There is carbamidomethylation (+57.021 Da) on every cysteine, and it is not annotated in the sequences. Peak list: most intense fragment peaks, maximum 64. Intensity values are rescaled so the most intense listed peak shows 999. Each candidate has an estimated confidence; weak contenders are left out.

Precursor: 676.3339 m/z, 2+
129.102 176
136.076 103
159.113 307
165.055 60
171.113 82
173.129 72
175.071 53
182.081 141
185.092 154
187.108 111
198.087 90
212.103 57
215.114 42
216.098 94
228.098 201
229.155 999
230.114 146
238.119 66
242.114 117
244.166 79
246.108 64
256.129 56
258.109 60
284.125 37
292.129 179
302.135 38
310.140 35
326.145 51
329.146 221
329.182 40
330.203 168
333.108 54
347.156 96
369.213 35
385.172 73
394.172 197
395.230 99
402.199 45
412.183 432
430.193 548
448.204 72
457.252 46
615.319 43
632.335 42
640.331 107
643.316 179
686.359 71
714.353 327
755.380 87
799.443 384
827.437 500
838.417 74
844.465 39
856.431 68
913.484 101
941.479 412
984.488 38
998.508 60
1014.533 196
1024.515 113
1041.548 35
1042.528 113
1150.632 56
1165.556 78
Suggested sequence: SVGGRGEAINTQY
How sure: 99%
Next best: nothing close
PTMs: none; Molecular formula: C56H90N18O21; Monoisotopic mass: 1350.6528 Da; Share of listed intensity explained: 40%; Source protein: SAM50-like protein gop-3 (gop-3, P46576); Observed mass: 1350.653 Da; Residues the ladder does not order: S1-V2, G3-R5, G6-E7
Identified fragments:
* 827.437 = b9
* 941.479 = b10
* 799.443 = a9
* 714.353 = b8
* 159.113 = a2
* 1014.533 = a11
* 292.129 = y2-H2O
* 643.316 = b7
* 182.081 = y1
* 1024.515 = b11-H2O
* 1042.528 = b11
* 187.108 = b2
* 136.076 = immonium Y
* 913.484 = a10
* 1165.556 = y11
* 686.359 = a8
* 258.109 = GEA internal
* 457.252 = b5
* 615.319 = a7
* 329.182 = INT internal
* 310.140 = y2

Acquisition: Sample: Caenorhabditis elegans. Experimental condition: strain: syp-4::ha(ie29); gfp::cosa-1(meIs8); genotype: HA-tagged SYP-4, GFP-tagged COSA-1; material: meiotic nuclei from germline; time: young adult (48 hours after L1); medium: peptone-enriched nematode growth medium with E. coli OP50; treatment: bait: anti-HA antibody (SYP-4::HA); extract: anti-HA immunoprecipitation, in-gel digestion. Digestion: chymotrypsin.